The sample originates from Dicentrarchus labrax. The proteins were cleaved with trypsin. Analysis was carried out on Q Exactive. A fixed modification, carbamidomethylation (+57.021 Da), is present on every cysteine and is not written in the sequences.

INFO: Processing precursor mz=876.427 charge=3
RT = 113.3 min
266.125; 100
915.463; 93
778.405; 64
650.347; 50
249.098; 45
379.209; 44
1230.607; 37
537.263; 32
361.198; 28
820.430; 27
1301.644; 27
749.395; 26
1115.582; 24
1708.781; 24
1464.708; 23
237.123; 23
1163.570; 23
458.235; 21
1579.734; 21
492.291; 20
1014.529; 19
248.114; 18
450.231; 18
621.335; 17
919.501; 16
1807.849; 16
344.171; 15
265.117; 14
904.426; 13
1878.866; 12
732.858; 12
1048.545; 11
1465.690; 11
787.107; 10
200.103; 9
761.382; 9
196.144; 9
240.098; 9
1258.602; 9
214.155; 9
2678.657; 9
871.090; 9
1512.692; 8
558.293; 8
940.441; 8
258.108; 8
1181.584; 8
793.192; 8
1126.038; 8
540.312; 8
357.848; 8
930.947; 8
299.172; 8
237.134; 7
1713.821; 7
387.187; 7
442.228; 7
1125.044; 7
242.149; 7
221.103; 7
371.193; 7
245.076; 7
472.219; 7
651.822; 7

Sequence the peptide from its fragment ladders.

With a charge of 3+, the precursor at m/z 876.427 amounts to 2626.259 Da as a neutral molecule.

The y series is read from the C-terminus and starts from water plus a proton (19.018):
y 450.231: +431.213 = a gap (residues unknown)
y 537.263: +87.032 = S
y 650.347: +113.084 = L/I
y 778.405: +128.058 = Q
y 915.463: +137.058 = H
y 1014.529: +99.066 = V
y 1115.582: +101.053 = T
y 1230.607: +115.025 = D
y 1301.644: +71.037 = A
y 1464.708: +163.064 = Y
y 1579.734: +115.026 = D
y 1708.781: +129.047 = E
y 1807.849: +99.068 = V
From the last y ion to the intact peptide (MH+): 819.42 = a gap (residues unknown)

Start at 1.007 (a proton) and follow the b series from the N-terminus:
b2 266.125: +265.118 = possibly H + Q (order not shown)
b3 379.209: +113.084 = L/I
b4 492.291: +113.082 = L/I
b5 621.335: +129.044 = E
b6 749.395: +128.060 = Q
b7 820.430: +71.035 = A
b8 919.501: +99.071 = V
b9 1048.545: +129.044 = E
b10 1163.570: +115.025 = D
b 1512.692: +349.122 = a gap (residues unknown)

What the steps support is <gap 265.118>LLEQAVEDYADTVHQLS<gap 431.213>; they leave the rest open. I and L are not distinguished.

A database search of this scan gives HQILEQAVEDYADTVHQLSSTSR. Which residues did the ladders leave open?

HQ accounts for the 265.118 gap (calc. 265.117).
STSR accounts for the 431.213 gap (calc. 431.213).
Its calculated mass is 2626.262 Da, and the precursor gives 2626.259.

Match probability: 0.99
Peaks accounted for:
ion	m/z
y4	450.231
y5	537.263
y6	650.347
y7	778.405
y8	915.463
y8^2	458.235
y9	1014.529
y10	1115.582
y10^2	558.293
y11	1230.607
y12	1301.644
y13	1464.708
y13^2	732.858
y14	1579.734
y15	1708.781
y16	1807.849
y16^2	904.426
y20^2	1125.044
y21^2	1181.584
b2	266.125
b3	379.209
b4	492.291
b5	621.335
b6	749.395
b7	820.430
b8	919.501
b9	1048.545
b10	1163.570
b13	1512.692
y7-17	761.382
y17-18^2	930.947
b2-18	248.114
b2-17	249.098
b3-18	361.198
internal-QA	200.103
internal-QI-28	214.155
internal-VH	237.134
internal-EQ-18	240.098
internal-QI	242.149
internal-ED	245.076
internal-EQ	258.108
internal-QAV	299.172
internal-LEQ	371.193
internal-ADTV	387.187
internal-LEQA	442.228